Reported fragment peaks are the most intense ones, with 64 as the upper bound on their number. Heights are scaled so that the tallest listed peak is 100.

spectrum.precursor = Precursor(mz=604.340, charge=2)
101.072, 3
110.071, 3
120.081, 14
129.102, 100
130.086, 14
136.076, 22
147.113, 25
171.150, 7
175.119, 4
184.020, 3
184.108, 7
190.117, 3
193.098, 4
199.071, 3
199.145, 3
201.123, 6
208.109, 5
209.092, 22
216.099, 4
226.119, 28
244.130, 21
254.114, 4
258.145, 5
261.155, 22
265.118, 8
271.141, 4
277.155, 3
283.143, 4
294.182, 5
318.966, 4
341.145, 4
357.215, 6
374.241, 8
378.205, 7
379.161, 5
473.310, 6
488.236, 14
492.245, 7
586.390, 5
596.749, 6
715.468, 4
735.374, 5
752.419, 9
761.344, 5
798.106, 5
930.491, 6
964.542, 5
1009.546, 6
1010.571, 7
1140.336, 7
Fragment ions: y1 (147.113), y2 (261.155), y3 (374.241), y4 (473.310), y5 (586.390), y8 (964.542), b2 (244.130), b6 (735.374), y1-H2O (129.102), y1-NH3 (130.086), y3-NH3 (357.215), b2-H2O (226.119), b3-NH3 (341.145), b8-NH3 (930.491), int. TYL (378.205), int. NTY (379.161), int. NTYL (492.245), imm(Y) (136.076)
Top hit: DKNTYLVLNK
ID confidence: 99%
Close rivals: none in contention
Modifications: none
Formula: C54H90N14O17
Share of listed intensity explained: 61%
Bonds covered: 6 of 9
Precursor neutral mass: 1206.665 Da

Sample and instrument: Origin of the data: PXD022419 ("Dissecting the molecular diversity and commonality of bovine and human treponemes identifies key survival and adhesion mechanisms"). Conditions of this sample: organism: Treponema pedis; material: cell pellet. The proteins were cleaved with trypsin. The mass spectrometer was Q Exactive.